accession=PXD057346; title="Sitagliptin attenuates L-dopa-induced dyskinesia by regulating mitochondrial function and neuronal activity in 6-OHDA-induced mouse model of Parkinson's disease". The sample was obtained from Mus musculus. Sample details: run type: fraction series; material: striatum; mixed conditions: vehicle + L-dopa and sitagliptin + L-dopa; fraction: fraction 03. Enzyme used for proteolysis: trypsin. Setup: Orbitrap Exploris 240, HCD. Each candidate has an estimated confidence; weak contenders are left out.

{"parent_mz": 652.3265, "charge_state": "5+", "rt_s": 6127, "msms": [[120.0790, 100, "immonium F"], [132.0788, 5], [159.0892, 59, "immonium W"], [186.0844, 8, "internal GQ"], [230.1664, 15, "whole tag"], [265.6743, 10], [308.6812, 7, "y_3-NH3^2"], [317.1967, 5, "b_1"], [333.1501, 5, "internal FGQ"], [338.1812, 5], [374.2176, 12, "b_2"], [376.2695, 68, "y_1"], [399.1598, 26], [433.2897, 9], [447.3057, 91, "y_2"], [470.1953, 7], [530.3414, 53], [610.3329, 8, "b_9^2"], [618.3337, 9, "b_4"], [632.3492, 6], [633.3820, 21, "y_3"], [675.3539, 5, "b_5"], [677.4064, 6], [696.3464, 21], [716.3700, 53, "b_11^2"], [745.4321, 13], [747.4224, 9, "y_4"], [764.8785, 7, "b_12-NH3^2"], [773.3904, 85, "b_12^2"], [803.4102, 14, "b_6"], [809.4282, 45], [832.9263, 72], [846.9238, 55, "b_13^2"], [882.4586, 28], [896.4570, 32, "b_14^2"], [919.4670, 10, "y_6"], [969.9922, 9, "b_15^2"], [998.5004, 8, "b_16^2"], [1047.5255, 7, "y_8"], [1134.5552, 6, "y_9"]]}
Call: [TMT6plex]-SGPFGQIFRPDNFVFGQSGAGN[Deamidated]NWAK[TMT6plex] (0.90); alternatively [TMT6plex]-SGPFGQIFRPDNFVFGQSGAGNN[Deamidated]WAK[TMT6plex] (0.10)
These differ only in where the modification sits.
Mods: a TMT 6/10/11-plex tag on the N-terminus, deamidation on N22 and a TMT 6/10/11-plex tag on K26 | Elemental formula: C144[13C]8H219N37[15N]2O41 | Monoisotopic mass: 3256.6460 Da | Precursor mass error: -15.3 ppm | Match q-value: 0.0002 | Order not shown by the fragments: P3-F4, I7-R9, P10-D11, G19-A20, G21-N22